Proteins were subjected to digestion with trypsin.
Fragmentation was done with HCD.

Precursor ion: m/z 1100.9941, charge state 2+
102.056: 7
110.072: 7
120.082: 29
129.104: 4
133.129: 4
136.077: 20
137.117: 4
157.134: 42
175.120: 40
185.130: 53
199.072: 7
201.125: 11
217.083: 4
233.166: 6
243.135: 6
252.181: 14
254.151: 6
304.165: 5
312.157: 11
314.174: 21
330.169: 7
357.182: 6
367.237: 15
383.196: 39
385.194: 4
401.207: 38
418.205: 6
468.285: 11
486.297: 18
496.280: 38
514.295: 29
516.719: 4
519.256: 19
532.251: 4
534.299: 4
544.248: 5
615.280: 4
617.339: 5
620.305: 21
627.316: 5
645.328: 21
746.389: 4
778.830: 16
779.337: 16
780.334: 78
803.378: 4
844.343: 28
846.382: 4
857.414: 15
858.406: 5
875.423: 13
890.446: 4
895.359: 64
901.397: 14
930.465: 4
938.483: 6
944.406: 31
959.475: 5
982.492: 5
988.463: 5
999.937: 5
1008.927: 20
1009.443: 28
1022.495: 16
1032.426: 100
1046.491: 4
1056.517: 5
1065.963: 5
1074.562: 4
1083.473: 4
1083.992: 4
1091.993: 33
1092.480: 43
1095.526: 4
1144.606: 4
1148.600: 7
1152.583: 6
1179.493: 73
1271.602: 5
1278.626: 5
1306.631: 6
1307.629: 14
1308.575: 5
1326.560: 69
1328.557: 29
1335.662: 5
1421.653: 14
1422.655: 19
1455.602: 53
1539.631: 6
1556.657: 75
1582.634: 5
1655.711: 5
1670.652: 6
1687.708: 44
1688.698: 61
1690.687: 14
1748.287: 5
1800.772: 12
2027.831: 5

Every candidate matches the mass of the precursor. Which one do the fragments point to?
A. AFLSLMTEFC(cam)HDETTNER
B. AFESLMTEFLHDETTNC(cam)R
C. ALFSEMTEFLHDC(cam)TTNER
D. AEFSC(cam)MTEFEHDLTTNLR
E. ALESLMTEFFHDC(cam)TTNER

E fits best.

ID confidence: 99%
Fragment matches: Imm-E 102.056, Imm-H 110.072, Imm-F 120.082, a2 157.134, y1 175.120, b2 185.130, int ES-H2O 199.072, int SL 201.125, int ES 217.083, int LE 243.135, y2 304.165, int LES-H2O 312.157, b3 314.174, int LES 330.169, b4-H2O 383.196, b4 401.207, y3 418.205, a5 486.297, b5-H2O 496.280, b5 514.295, y4 519.256, a6 617.339, y5 620.305, b6-H2O 627.316, b6 645.328, b7 746.389, y12^2+ 778.830, y12^2+ isotope 779.337, y6 780.334, y13^2+ 844.343, b8-H2O 857.414, b8 875.423, y7 895.359, y15^2+ 944.406, y16-H2O^2+ 999.937, y16^2+ 1008.927, b9 1022.495, y8 1032.426, precursor-H2O^2+ 1091.993, precursor-NH3^2+ 1092.480, y9 1179.493, a11 1278.626, b11 1306.631, y10 1326.560, b12 1421.653, b12 isotope 1422.655, y11 1455.602, y12-NH3 1539.631, y12 1556.657, y13-NH3 1670.652, y13 1687.708, y13 isotope 1688.698, y14 1800.772